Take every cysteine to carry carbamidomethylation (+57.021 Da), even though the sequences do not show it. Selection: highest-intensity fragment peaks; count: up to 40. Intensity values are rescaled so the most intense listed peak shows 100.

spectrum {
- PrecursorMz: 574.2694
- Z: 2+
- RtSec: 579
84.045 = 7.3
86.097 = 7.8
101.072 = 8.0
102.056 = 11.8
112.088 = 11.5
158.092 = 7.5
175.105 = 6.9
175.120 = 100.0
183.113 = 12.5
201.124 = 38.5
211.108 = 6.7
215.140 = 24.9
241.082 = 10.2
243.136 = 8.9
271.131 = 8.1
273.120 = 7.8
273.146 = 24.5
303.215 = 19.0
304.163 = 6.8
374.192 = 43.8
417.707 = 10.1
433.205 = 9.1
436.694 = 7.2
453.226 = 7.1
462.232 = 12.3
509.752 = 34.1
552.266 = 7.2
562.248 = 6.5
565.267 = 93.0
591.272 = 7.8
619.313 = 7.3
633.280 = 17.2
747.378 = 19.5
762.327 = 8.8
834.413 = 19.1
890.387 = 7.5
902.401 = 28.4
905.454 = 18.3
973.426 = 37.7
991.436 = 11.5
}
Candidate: EVGDRETADR
Probability correct: 0.99
Other possibilities: n/a
Modified residues: none
Elemental formula: C44H74N16O20
Calculated mass: 1146.5265 Da
Precursor error: -2.0 ppm
Intensity explained: 63%
Bond coverage: 5 of 9
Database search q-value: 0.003
Protein: Phosphoribosylaminoimidazole-succinocarboxamide synthase (FUG_LOCUS392028, A0A2H3GG72)
Location: 177-186
Organism: Gibberella zeae
Residues whose order the peaks leave open: V2-D4, T7-D9
Assigned peaks: 84.045 Imm-E-H2O; 102.056 a1; 112.088 Imm-R-NH3; 158.092 y1-NH3; 175.120 y1; 201.124 a2; 211.108 b2-H2O; 273.120 y2-NH3; 374.192 y6(2+); 462.232 y4; 509.752 y9(2+); 565.267 precursor-H2O(2+); 591.272 y5; 747.378 y6; 902.401 y8-NH3; 973.426 b9

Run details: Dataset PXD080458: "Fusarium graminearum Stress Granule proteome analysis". Derived from Fusarium graminearum. Recorded for this sample: extract: stress granule-enriched fraction. Proteolysis was carried out with trypsin. The mass spectrometer was Q Exactive.